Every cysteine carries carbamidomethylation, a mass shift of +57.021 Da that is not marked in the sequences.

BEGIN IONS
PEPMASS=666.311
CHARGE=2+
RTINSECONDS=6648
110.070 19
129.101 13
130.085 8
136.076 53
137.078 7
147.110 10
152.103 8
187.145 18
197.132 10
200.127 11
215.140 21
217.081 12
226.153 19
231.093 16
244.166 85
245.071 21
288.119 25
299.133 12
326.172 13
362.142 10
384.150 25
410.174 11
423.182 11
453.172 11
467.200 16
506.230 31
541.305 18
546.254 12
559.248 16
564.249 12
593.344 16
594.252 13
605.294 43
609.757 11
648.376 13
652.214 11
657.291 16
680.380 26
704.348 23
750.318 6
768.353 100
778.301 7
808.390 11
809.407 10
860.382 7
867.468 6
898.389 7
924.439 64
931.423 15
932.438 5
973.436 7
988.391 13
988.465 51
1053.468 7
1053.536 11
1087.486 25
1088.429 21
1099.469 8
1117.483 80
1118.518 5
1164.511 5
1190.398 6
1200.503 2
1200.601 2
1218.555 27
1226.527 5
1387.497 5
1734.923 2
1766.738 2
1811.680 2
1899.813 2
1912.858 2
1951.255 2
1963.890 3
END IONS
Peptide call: LTEGYYVM[Oxidation]DPK
Estimated confidence: near certain
Mods: oxidation on M8 | Chemical formula: C60H90N12O20S | Explained intensity: 51% | Residues whose order the peaks leave open: E3-G4
Identified fragments: 129.101 = y1-H2O; 130.085 = y1-NH3; 136.076 = Y immonium; 137.078 = Y immonium 13C; 147.110 = y1; 187.145 = a2; 197.132 = b2-H2O; 215.140 = b2; 226.153 = y2-H2O; 244.166 = y2; 288.119 = internal TEG; 326.172 = b3-H2O; 410.174 = internal YVM[Oxidation]; 506.230 = y4; 546.254 = b5-H2O; 559.248 = y9^2; 605.294 = y5; 768.353 = y6; 808.390 = b7-H2O; 931.423 = y7; 973.436 = b8; 1099.469 = y9-H2O; 1117.483 = y9; 1200.503 = y10-H2O; 1218.555 = y10

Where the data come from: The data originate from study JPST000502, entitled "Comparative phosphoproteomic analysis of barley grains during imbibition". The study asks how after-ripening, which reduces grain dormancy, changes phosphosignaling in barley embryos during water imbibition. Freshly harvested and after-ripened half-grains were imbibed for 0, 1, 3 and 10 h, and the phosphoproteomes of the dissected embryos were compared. Conditions of this sample: organism: Hordeum vulgare; strain: Golden Promise; material: embryo; extract: phosphopeptide enrichment (HAMMOC, titania). Proteins were proteolysed with trypsin. Data acquired on TripleTOF 5600.